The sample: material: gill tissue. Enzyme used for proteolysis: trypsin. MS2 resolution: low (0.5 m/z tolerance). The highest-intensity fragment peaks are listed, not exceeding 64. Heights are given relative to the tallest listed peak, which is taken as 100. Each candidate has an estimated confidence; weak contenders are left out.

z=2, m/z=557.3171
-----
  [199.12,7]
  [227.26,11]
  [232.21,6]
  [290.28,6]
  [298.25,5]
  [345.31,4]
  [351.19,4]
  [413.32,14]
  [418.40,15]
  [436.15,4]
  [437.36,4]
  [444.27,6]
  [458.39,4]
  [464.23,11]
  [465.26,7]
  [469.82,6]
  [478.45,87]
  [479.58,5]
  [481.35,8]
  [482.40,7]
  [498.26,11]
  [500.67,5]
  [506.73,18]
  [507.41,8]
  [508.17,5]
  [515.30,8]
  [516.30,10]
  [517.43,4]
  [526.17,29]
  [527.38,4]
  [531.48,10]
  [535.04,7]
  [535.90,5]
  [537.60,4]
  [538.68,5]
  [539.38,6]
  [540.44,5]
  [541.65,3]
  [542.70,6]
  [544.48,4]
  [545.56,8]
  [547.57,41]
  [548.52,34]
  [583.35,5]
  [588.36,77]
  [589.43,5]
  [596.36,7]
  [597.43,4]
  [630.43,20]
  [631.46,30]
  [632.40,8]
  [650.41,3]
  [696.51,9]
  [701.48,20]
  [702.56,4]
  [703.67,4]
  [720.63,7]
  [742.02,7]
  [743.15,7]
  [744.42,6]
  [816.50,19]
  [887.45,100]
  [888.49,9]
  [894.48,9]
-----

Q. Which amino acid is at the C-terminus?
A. R (arginine).

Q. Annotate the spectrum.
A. 290.28 = y2 +DR, 418.40 = y3 +Q, 531.48 = y4 +L, 588.36 = y5 +G, 701.48 = y6 +I, 816.50 = y7 +D, 887.45 = y8 +A, 444.27 = y8(2+), 227.26 = b2 +IL, 298.25 = b3 +A, 413.32 = b4 +D, 583.35 = b6 +IG, 696.51 = b7 +L, 589.43 = y5+i, 702.56 = y6+i, 888.49 = y8+i

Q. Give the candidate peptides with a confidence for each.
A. ILADIGLQDR (0.99)

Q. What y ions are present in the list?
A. y2, y3, y4, y5, y6, y7 and y8.